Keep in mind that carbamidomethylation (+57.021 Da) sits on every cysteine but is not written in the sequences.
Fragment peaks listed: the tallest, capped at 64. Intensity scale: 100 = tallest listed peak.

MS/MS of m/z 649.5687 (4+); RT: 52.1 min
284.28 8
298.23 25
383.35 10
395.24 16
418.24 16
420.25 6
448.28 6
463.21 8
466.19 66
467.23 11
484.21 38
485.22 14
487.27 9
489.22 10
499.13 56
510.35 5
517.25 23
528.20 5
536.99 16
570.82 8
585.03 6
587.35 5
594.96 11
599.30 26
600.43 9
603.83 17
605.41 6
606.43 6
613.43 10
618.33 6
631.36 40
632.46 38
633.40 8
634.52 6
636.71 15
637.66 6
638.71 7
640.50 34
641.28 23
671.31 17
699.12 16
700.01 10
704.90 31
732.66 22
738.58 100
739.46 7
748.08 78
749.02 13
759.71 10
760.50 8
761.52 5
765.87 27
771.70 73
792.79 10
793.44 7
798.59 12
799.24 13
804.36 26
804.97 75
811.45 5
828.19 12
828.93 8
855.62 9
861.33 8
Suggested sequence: IAVVTTDGETNPGGADSYTKEEGKR, 0.99
Molecular formula: C108H175N31O43
Calculated mass: 2594.2460 Da
Precursor mass error: -0.1 ppm
Share of listed intensity explained: 43%
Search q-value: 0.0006
Protein match: Collagen alpha-6(VI) chain (CGI_10022004, K1Q9Z2)
Residues: 421-445
Observed mass: 2594.246 Da
Interpreted peaks: y21+++ at 738.58; y14++ at 748.08; y15++ at 804.97; y22+++ at 771.70; y14+++ at 499.13; b5 at 484.21; y20+++ at 704.90; y12++ or y19+++ at 671.31; b5 M+1 at 485.22; y4 at 489.22; b4 at 383.35; y16++ at 855.62; b3 at 284.28; b17++ at 793.44; y5 at 618.33

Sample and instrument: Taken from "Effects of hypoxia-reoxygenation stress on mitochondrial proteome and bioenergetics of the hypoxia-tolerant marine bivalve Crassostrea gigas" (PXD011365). The sample was obtained from Magallana gigas. The sample: material: gill mitochondria; extract: phosphoprotein-enriched mitochondrial proteins. The sample was digested using trypsin. Dissociation method: CID. MS2 resolution: low (0.5 m/z tolerance).